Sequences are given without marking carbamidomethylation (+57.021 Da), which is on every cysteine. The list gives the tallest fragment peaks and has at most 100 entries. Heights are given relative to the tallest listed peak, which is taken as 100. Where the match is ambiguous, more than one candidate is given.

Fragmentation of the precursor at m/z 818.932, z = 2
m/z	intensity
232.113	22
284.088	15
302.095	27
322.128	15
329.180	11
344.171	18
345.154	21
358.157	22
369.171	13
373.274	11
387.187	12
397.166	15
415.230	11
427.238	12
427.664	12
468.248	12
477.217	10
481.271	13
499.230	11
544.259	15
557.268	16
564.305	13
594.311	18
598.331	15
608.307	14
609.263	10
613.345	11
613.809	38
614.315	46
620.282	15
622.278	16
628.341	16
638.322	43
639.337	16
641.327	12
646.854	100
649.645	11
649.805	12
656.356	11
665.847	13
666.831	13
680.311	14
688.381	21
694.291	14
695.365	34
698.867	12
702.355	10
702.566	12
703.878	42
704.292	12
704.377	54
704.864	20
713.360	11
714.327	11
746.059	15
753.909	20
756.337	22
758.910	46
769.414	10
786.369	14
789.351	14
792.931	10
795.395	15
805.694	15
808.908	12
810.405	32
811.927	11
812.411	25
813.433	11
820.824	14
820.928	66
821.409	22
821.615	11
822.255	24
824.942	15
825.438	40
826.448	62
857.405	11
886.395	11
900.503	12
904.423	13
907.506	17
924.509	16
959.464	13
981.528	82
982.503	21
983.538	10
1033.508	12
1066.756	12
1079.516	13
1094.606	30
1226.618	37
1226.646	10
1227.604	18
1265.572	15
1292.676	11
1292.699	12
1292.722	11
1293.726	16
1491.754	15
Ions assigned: {"373.274": "y3", "688.381": "y6", "825.438": "y7", "924.509": "y8", "981.528": "y9", "1094.606": "y10", "598.331": "y11(2+)", "1292.722": "y12", "646.854": "y12(2+)", "703.878": "y13(2+)", "345.154": "b3", "713.360": "b7", "812.411": "b8", "695.365": "y13-17(2+)", "638.322": "b6-18", "795.395": "b8-17", "810.405": "precursor-17(2+)", "704.377": "y13(2+) M+1", "1293.726": "y12 M+1"}
Proposed sequence: MVNPTLGVHEADLLK
Posterior probability: 0.99
Mods: none
Elemental formula: C72H121N19O22S
Calculated mass: 1635.8654 Da
Share of listed intensity explained: 31%
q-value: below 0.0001
Neutral mass: 1635.849 Da

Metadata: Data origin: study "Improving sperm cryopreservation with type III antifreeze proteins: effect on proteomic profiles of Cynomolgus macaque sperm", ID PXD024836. Experimental condition: organism: Macaca fascicularis; material: sperm. Protease for the digest: trypsin. For these measurements the instrument was timsTOF Pro.